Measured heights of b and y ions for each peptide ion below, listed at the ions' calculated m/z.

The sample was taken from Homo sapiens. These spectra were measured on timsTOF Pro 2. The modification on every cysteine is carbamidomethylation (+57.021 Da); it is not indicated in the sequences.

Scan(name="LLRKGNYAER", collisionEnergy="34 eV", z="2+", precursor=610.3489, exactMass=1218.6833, ms2=[
    (227.175, 57, "b2"),
    (304.162, 69, "y2"),
    (375.199, 64, "y3"),
    (383.277, 86, "b3"),
    (511.371, 31, "b4"),
    (538.262, 31, "y4"),
    (568.393, 43, "b5"),
    (652.305, 12, "y5"),
    (682.436, 67, "b6"),
    (709.326, 67, "y6"),
    (837.421, 100, "y7"),
    (845.499, 45, "b7"),
    (916.536, 42, "b8"),
    (1045.579, 25, "b9")
])

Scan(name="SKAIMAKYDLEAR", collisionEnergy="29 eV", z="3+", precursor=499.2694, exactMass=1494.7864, ms2=[
    (246.156, 68, "y2"),
    (287.171, 50, "b3"),
    (375.199, 71, "y3"),
    (400.255, 48, "b4"),
    (483.256, 100, "y8 2+"),
    (488.283, 92, "y4"),
    (531.296, 42, "b5"),
    (548.776, 66, "y9 2+"),
    (602.333, 27, "b6"),
    (603.310, 83, "y5"),
    (605.318, 58, "y10 2+"),
    (640.837, 55, "y11 2+"),
    (766.373, 49, "y6"),
    (894.468, 45, "y7"),
    (965.505, 11, "y8"),
    (1096.546, 40, "y9")
])

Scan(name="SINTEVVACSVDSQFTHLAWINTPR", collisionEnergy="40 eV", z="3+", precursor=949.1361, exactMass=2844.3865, ms2=[
    (315.166, 53, "b3"),
    (373.219, 23, "y3"),
    (416.214, 52, "b4"),
    (545.257, 37, "b5"),
    (554.307, 8, "y9 2+"),
    (600.346, 22, "y5"),
    (604.830, 22, "y10 2+"),
    (644.325, 34, "b6"),
    (678.365, 33, "y11 2+"),
    (743.393, 32, "b7"),
    (786.426, 22, "y6"),
    (814.430, 9, "b8"),
    (843.423, 40, "y14 2+"),
    (857.463, 40, "y7"),
    (892.958, 50, "y15 2+"),
    (936.474, 36, "y16 2+"),
    (970.547, 16, "y8"),
    (974.461, 18, "b9"),
    (1016.489, 71, "y17 2+"),
    (1052.007, 100, "y18 2+"),
    (1101.542, 88, "y19 2+"),
    (1151.076, 41, "y20 2+"),
    (1208.653, 26, "y10"),
    (1215.597, 18, "y21 2+"),
    (1266.121, 42, "y22 2+"),
    (1323.142, 33, "y23 2+"),
    (1570.812, 10, "y13"),
    (1685.839, 8, "y14")
])

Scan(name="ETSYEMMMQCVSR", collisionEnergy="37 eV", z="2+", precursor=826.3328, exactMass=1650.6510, ms2=[
    (175.119, 99, "y1"),
    (231.098, 14, "b2"),
    (262.151, 90, "y2"),
    (318.130, 28, "b3"),
    (361.219, 69, "y3"),
    (481.193, 13, "b4"),
    (521.250, 100, "y4"),
    (610.235, 31, "b5"),
    (649.309, 58, "y5"),
    (741.276, 35, "b6"),
    (780.349, 77, "y6"),
    (872.316, 50, "b7"),
    (911.390, 51, "y7"),
    (1003.357, 27, "b8"),
    (1042.430, 82, "y8"),
    (1131.416, 49, "b9"),
    (1171.473, 31, "y9"),
    (1334.536, 17, "y10"),
    (1421.568, 60, "y11")
])

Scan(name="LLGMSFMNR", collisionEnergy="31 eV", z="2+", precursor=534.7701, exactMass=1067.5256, ms2=[
    (284.197, 38, "b3"),
    (420.202, 53, "y3"),
    (567.271, 35, "y4"),
    (654.303, 100, "y5"),
    (785.343, 50, "y6"),
    (842.365, 95, "y7"),
    (955.449, 60, "y8")
])

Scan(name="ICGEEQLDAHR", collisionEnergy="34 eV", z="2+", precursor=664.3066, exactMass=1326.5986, ms2=[
    (312.178, 98, "y2"),
    (383.215, 100, "y3"),
    (460.186, 52, "b4"),
    (498.242, 79, "y4"),
    (611.326, 77, "y5"),
    (739.385, 79, "y6"),
    (868.427, 23, "y7"),
    (1054.491, 90, "y9"),
    (1153.494, 21, "b10")
])

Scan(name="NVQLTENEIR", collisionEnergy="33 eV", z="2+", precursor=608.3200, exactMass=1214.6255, ms2=[
    (288.203, 54, "y2"),
    (342.177, 51, "b3"),
    (531.289, 12, "y4"),
    (660.331, 43, "y5"),
    (761.379, 44, "y6"),
    (874.463, 47, "y7"),
    (928.437, 11, "b8"),
    (1002.521, 100, "y8")
])

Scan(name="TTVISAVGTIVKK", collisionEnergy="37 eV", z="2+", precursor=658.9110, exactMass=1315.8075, ms2=[
    (374.276, 60, "y3"),
    (645.429, 100, "y6"),
    (672.393, 53, "b7"),
    (744.498, 58, "y7"),
    (830.462, 98, "b9"),
    (902.567, 91, "y9"),
    (1015.651, 47, "y10"),
    (1114.719, 71, "y11")
])

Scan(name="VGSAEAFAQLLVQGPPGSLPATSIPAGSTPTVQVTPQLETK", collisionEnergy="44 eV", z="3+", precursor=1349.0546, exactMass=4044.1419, ms2=[
    (490.287, 57, "y4"),
    (670.875, 66, "y12 2+"),
    (733.352, 21, "b8"),
    (816.446, 41, "y7"),
    (877.470, 20, "y17 2+"),
    (1087.578, 48, "b11"),
    (1112.097, 100, "y22 2+"),
    (1168.639, 23, "y23 2+"),
    (1186.647, 80, "b12"),
    (1289.192, 95, "y26 2+"),
    (1314.705, 20, "b13"),
    (1337.719, 18, "y27 2+"),
    (1340.742, 20, "y12"),
    (1366.229, 46, "y28 2+"),
    (1371.727, 37, "b14"),
    (1430.259, 45, "y29 2+"),
    (1468.779, 20, "b15"),
    (1479.793, 68, "y30 2+")
])

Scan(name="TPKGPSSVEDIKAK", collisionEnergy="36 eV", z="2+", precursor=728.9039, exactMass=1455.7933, ms2=[
    (218.150, 62, "y2"),
    (327.203, 50, "b3"),
    (384.224, 38, "b4"),
    (459.329, 43, "y4"),
    (481.277, 82, "b5"),
    (574.356, 38, "y5"),
    (655.341, 37, "b7"),
    (703.398, 52, "y6"),
    (754.409, 95, "b8"),
    (883.452, 37, "b9"),
    (998.479, 100, "b10"),
    (1073.584, 67, "y10"),
    (1111.563, 65, "b11"),
    (1130.605, 58, "y11"),
    (1239.658, 17, "b12"),
    (1258.700, 77, "y12")
])

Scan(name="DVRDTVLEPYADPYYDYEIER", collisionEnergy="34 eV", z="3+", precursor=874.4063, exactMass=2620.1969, ms2=[
    (417.246, 54, "y3"),
    (513.267, 86, "b9 2+"),
    (594.798, 97, "b10 2+"),
    (624.283, 98, "y9 2+"),
    (630.317, 40, "b11 2+"),
    (681.796, 17, "y10 2+"),
    (686.347, 40, "b6"),
    (709.352, 75, "y5"),
    (799.431, 100, "b7"),
    (824.378, 42, "y6"),
    (847.373, 45, "y13 2+"),
    (899.420, 71, "b15 2+"),
    (928.473, 91, "b8"),
    (968.436, 17, "y15 2+"),
    (987.442, 68, "y7"),
    (1150.505, 62, "y8"),
    (1188.589, 52, "b10"),
    (1247.558, 51, "y9"),
    (1259.627, 74, "b11"),
    (1362.585, 43, "y10"),
    (1374.654, 15, "b12"),
    (1433.622, 15, "y11"),
    (1596.685, 38, "y12")
])

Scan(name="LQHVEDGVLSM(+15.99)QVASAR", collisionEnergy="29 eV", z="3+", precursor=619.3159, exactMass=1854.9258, ms2=[
    (333.188, 18, "y3"),
    (379.209, 16, "b3"),
    (389.697, 47, "y7 2+"),
    (404.225, 100, "y4"),
    (433.213, 68, "y8 2+"),
    (439.722, 24, "b8 2+"),
    (478.277, 25, "b4"),
    (489.755, 28, "y9 2+"),
    (496.264, 32, "b9 2+"),
    (503.294, 51, "y5"),
    (539.780, 31, "b10 2+"),
    (607.320, 32, "b5"),
    (613.298, 36, "b11 2+"),
    (631.352, 39, "y6"),
    (677.327, 20, "b12 2+"),
    (722.347, 33, "b6"),
    (726.861, 37, "b13 2+"),
    (778.388, 37, "y7"),
    (779.368, 20, "b7"),
    (865.420, 47, "y8"),
    (878.437, 37, "b8"),
    (978.504, 21, "y9"),
    (991.521, 31, "b9"),
    (1078.553, 32, "b10"),
    (1225.588, 7, "b11")
])

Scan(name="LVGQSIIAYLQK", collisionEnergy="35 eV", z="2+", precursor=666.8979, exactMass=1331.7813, ms2=[
    (388.255, 83, "y3"),
    (551.319, 22, "y4"),
    (622.356, 100, "y5"),
    (848.524, 69, "y7"),
    (1063.615, 19, "y9"),
    (1120.636, 74, "y10")
])